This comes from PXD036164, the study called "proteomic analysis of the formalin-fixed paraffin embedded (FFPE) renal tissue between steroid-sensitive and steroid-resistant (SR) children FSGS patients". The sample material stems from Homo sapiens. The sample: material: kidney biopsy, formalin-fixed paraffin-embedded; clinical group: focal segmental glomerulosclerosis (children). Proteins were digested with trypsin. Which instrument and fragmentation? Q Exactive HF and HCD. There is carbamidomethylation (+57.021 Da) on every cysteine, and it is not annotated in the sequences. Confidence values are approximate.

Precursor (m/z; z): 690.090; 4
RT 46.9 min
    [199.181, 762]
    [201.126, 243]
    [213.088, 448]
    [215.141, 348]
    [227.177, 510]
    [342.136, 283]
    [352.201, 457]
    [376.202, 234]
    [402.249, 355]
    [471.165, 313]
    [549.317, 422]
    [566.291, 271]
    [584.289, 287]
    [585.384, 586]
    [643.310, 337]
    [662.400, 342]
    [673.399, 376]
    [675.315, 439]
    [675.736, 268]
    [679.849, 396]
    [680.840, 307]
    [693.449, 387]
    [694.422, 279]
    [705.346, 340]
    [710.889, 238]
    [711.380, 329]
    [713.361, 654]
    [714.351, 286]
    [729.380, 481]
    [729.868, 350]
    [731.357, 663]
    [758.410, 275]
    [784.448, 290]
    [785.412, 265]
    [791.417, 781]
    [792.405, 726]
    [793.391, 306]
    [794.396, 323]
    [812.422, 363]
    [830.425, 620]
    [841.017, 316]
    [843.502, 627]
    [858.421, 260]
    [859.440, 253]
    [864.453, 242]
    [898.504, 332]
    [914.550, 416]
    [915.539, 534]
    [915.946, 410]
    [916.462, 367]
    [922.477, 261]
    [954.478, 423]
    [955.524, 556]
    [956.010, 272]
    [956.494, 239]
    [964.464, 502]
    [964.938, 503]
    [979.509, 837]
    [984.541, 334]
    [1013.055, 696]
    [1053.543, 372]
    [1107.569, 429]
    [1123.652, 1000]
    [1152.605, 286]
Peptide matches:
  TIHMTFVPDEEVGGHQGMELFVQR (0.99)
Modifications: none; Elemental formula: C121H185N33O37S2; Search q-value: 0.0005; From protein: Aminoacylase-1 (ACY1, Q03154); Position in protein: 138-161; Protein's organism: Homo sapiens; Precursor neutral mass: 2756.331 Da; Residues the ladder does not order: T1-I2, M4-T5, G13-H15, M18-E19, V22-R24
Annotated peaks:
    [199.181, 762] none
    [201.126, 243] none
    [213.088, 448] none
    [215.141, 348] b2
    [227.177, 510] none
    [342.136, 283] none
    [352.201, 457] b3
    [376.202, 234] none
    [402.249, 355] y3
    [471.165, 313] none
    [549.317, 422] y4
    [566.291, 271] none
    [584.289, 287] b5
    [585.384, 586] none
    [643.310, 337] y17^3
    [662.400, 342] y5
    [673.399, 376] none
    [675.315, 439] none
    [675.736, 268] none
    [679.849, 396] y12^2
    [680.840, 307] none
    [693.449, 387] none
    [694.422, 279] none
    [705.346, 340] none
    [710.889, 238] none
    [711.380, 329] none
    [713.361, 654] b6-H2O
    [714.351, 286] none
    [729.380, 481] y13^2
    [729.868, 350] none
    [731.357, 663] b6
    [758.410, 275] none
    [784.448, 290] none
    [785.412, 265] none
    [791.417, 781] none
    [792.405, 726] none
    [793.391, 306] none
    [794.396, 323] none
    [812.422, 363] b7-H2O
    [830.425, 620] b7
    [841.017, 316] none
    [843.502, 627] none
    [858.421, 260] y15^2
    [859.440, 253] none
    [864.453, 242] none
    [898.504, 332] none
    [914.550, 416] none
    [915.539, 534] none
    [915.946, 410] y16^2
    [916.462, 367] none
    [922.477, 261] y7
    [954.478, 423] none
    [955.524, 556] none
    [956.010, 272] none
    [956.494, 239] none
    [964.464, 502] y17^2
    [964.938, 503] none
    [979.509, 837] y8
    [984.541, 334] none
    [1013.055, 696] none
    [1053.543, 372] none
    [1107.569, 429] y9
    [1123.652, 1000] none
    [1152.605, 286] none